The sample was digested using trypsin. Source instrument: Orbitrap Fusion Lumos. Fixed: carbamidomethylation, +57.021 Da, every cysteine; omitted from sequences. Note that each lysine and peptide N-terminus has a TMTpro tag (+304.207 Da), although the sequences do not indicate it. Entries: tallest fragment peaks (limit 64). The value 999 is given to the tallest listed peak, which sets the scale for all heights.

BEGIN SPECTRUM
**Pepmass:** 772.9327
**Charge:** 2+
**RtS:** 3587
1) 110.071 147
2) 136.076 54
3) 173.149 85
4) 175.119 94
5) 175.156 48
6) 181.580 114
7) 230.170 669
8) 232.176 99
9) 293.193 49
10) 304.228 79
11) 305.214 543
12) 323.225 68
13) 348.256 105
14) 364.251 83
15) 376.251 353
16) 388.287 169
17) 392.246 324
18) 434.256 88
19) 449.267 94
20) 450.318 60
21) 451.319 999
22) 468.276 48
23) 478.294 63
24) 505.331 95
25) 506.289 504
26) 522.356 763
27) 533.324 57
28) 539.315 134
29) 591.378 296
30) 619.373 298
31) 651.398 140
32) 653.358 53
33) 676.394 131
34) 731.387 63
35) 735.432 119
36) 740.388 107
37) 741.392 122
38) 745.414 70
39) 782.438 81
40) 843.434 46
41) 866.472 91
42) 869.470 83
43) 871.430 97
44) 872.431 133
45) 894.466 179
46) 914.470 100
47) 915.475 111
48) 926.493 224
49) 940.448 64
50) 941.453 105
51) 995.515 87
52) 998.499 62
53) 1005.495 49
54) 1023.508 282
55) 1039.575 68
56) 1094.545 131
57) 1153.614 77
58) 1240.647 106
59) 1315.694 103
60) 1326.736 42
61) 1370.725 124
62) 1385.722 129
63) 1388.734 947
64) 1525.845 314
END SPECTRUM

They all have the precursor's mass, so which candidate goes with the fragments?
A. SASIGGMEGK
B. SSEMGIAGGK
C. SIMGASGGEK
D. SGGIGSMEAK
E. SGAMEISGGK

Chosen: D (SGGIGSMEAK). b and y ions matched: 4 for A, 4 for B, 5 for C, 16 for D and 5 for E.

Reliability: 99%
Peak annotations: 451.319: y1+ | 522.356: y2+ | 651.398: y3+ | 782.438: y4+ | 869.470: y5+ | 926.493: y6+ | 1039.575: y7+ | 1153.614: y9+ | 392.246: b1+ | 449.267: b2+ | 506.289: b3+ | 619.373: b4+ | 676.394: b5+ | 894.466: b7+ | 1023.508: b8+ | 1094.545: b9+ | 505.331: y2-NH3+ | 745.414: b6-H2O+ | 1005.495: b8-H2O+ | 364.251: a1+ | 478.294: a3+ | 591.378: a4+ | 866.472: a7+ | 995.515: a8+ | 305.214: tag ion